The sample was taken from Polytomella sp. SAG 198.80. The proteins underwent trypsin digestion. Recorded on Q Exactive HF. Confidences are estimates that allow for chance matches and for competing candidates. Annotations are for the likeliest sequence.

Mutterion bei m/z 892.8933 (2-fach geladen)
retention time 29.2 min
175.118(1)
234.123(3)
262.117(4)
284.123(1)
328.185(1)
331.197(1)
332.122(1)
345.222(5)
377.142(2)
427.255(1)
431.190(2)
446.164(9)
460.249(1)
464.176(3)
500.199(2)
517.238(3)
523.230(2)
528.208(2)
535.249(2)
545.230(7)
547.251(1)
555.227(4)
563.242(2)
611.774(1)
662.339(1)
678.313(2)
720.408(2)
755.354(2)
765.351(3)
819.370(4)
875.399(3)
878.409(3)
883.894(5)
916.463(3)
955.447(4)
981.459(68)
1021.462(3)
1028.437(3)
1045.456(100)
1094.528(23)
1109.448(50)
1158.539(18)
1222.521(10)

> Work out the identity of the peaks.
y1 +R 175.118 | y3 +GI 345.222 | y4 +D 460.249 | y9 1109.448 | y9++ 555.227 | y10 +I 1222.521 | y10++ 611.774 | b2 +NF 262.117 | b3 +D 377.142 | b4 +S 464.176 | b5 +V 563.242 | y9-CH4SO 1045.456 | y9-CH4SO++ 523.230 | y10-CH4SO 1158.539 | b4-H2O 446.164 | b5-H2O 545.230 | b7-H2O 755.354 | a2 234.123 | a5 535.249 | parent-H2O++ 883.894

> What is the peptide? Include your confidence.
1. NFDSVIPEM[Oxidation]M[Oxidation]EDGIR (near certain)

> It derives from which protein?
Carboxypeptidase (PPAR00522_LOCUS15731, A0A6U0XED1, Polytomella parva), residues 349 to 363.

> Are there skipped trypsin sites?
None present.

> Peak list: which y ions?
y1, y3, y4, y9 and y10.